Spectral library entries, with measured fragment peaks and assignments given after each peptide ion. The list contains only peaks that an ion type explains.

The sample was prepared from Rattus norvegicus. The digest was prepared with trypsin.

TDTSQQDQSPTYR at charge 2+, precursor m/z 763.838
101.071/50.58 Q immonium
158.092/8.70 y1-NH3
175.118/37.28 y1
189.086/34.55 a2
199.071/13.42 b2-H2O
217.081/100.00 b2
300.117/13.81 b3-H2O
318.128/18.81 b3
338.180/10.50 y2
387.149/11.34 b4-H2O
519.253/14.42 y4-NH3
536.280/63.78 y4
623.312/44.37 y5
734.344/20.11 y6-NH3
751.370/60.06 y6
866.396/55.50 y7
977.427/18.99 y8-NH3
994.454/52.31 y8
1105.491/13.57 y9-NH3
1122.516/19.22 y9
1209.545/19.68 y10
Probability correct: 99%

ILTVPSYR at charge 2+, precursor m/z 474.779
136.075/100.00 Y immonium
158.092/16.60 y1-NH3
173.128/18.77 internal TV-CO
175.119/47.75 y1
183.112/6.05 internal TV-H2O
185.092/9.06 internal PS
199.180/76.51 a2
201.123/6.14 internal TV
215.139/6.63 internal LT
227.175/33.59 b2
261.636/11.12 y4^2+
310.212/20.83 b3-H2O
321.154/11.41 y2-NH3
330.144/7.48 internal PSY-H2O
338.181/7.68 y2
348.155/6.14 internal PSY
425.215/5.98 y3
505.238/37.16 y4-NH3
522.266/89.70 y4
621.333/14.40 y5
722.381/95.17 y6
835.466/15.87 y7
Probability correct: 99%

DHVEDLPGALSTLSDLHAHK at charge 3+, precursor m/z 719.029
110.071/79.09 H immonium
129.102/43.37 y1-H2O
130.086/28.43 y1-NH3
147.112/32.32 y1
225.097/18.08 a2
226.118/38.19 internal PGA
253.092/100.00 b2
266.160/12.76 y2-H2O
284.172/21.51 y2
352.160/39.74 b3
355.209/18.95 y3
432.197/11.78 b8^2+
453.208/11.54 a4
481.203/16.99 b4
492.266/15.97 y4
578.218/16.22 b5-H2O
596.229/49.16 b5
605.351/20.08 y5
681.317/16.18 a6
709.312/66.41 b6
807.407/38.45 y7
863.387/32.24 b8
920.491/18.84 y8
934.421/27.98 b9
1108.572/27.36 y10
Probability correct: 99%

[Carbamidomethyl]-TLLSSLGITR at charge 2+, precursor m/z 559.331
112.087/2.99 R-NH3 immonium
131.081/46.07 a1
143.117/3.17 internal LG-CO
158.092/32.30 y1-NH3
171.112/3.43 internal LG
173.128/3.37 internal LS-CO
175.118/18.73 y1
183.112/3.11 internal LS-H2O
187.144/3.49 internal IT-CO
201.123/6.74 internal LS
215.139/2.67 internal IT
244.165/100.00 a2
254.149/4.07 b2-H2O
258.144/3.62 internal SLG
259.139/7.26 y2-NH3
272.160/21.36 b2
276.166/3.38 y2
345.176/5.26 internal SSLG
385.243/2.08 b3
429.245/3.02 y4-NH3
446.271/7.53 y4
646.387/8.59 y6
733.418/34.67 y7
828.490/4.52 y8-H2O
846.501/58.74 y8
959.583/6.30 y9
Probability correct: 85%